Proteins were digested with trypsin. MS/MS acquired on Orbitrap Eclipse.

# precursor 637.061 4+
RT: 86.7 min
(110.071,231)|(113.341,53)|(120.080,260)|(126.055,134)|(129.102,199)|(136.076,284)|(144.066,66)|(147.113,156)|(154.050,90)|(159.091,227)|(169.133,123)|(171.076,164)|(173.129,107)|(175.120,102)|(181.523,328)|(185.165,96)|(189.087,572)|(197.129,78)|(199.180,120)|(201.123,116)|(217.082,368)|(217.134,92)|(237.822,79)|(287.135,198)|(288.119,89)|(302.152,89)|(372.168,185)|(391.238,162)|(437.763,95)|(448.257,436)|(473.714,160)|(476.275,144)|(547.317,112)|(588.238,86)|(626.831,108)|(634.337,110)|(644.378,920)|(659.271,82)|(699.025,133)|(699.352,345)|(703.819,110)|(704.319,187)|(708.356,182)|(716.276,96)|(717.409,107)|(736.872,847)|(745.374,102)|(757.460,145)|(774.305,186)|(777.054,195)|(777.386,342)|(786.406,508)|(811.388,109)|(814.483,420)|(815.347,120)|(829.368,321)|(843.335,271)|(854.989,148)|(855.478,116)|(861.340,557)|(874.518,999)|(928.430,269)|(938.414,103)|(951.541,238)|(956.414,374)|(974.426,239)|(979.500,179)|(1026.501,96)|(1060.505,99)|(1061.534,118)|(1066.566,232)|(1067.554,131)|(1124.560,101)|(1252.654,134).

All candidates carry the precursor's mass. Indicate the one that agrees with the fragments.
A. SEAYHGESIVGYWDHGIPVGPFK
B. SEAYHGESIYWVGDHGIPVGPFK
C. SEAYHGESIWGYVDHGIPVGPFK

Which one? A, SEAYHGESIVGYWDHGIPVGPFK.

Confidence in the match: almost certain, 99%
Fragment matches: {"Imm-H": 110.071, "Imm-F": 120.080, "y(1)-H2O": 129.102, "Imm-Y": 136.076, "y(1)": 147.113, "Imm-W": 159.091, "int. PV-CO": 169.133, "int. SI-CO": 173.129, "a(2)": 189.087, "int. PV": 197.129, "int. SI": 201.123, "b(2)": 217.082, "b(3)": 288.119, "int. GPF": 302.152, "int. AYH": 372.168, "y(3)": 391.238, "y(4)": 448.257, "y(9)++": 476.275, "y(5)": 547.317, "b(5)": 588.238, "y(11)++": 626.831, "y(6)": 644.378, "y(19)+++": 699.025, "y(12)-H2O++": 699.352, "y(12)++": 708.356, "y(13)++": 736.872, "y(7)": 757.460, "b(7)": 774.305, "y(21)+++": 777.054, "y(21)+++ isotope": 777.386, "y(14)++": 786.406, "y(8)": 814.483, "b(8)-H2O": 843.335, "b(8)": 861.340, "y(9)": 951.541, "b(9)-H2O": 956.414, "b(9)": 974.426, "y(18)++": 979.500, "y(10)": 1066.566, "y(11)": 1252.654}